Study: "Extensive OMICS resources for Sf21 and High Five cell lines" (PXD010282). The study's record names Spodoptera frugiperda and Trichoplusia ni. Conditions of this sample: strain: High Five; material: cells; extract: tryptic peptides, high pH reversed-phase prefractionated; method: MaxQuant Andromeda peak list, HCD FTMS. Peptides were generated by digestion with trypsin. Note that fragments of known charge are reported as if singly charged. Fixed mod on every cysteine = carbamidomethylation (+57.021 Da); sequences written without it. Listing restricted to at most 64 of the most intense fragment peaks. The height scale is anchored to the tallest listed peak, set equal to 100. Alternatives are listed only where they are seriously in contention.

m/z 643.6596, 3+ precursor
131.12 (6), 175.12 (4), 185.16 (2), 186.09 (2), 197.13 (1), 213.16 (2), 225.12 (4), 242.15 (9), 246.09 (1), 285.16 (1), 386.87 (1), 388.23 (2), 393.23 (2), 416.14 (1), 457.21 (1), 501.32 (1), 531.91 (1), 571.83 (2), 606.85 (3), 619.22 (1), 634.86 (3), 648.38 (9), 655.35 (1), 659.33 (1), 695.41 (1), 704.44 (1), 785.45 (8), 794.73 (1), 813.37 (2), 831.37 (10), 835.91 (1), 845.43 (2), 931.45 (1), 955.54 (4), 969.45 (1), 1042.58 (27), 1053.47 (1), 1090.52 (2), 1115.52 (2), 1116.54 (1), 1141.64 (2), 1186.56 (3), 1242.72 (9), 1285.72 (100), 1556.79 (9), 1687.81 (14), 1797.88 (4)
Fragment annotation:
m/z 175.12: y1
m/z 388.23: y3
m/z 501.32: y4
m/z 648.38: y5
m/z 785.45: y6
m/z 393.23: y6^2
m/z 955.54: y8
m/z 1042.58: y9
m/z 1141.64: y10
m/z 606.85: y11^2
m/z 1556.79: y14
m/z 1687.81: y15
m/z 242.15: b2
m/z 655.35: y12-H2O^2
m/z 835.91: y15-NH3^2
m/z 1797.88: y16-H2O
m/z 225.12: b2-NH3
Putative peptide: LQMNDDAVSGIHFIVNR
Reliability: 99%
Runners-up: none
Modifications: none; Formula: C83H133N25O26S; Intensity explained: 39%; Bond coverage: 11 of 16; Order not shown by the fragments: L1-Q2, N4-D6, G10-I11, V15-N16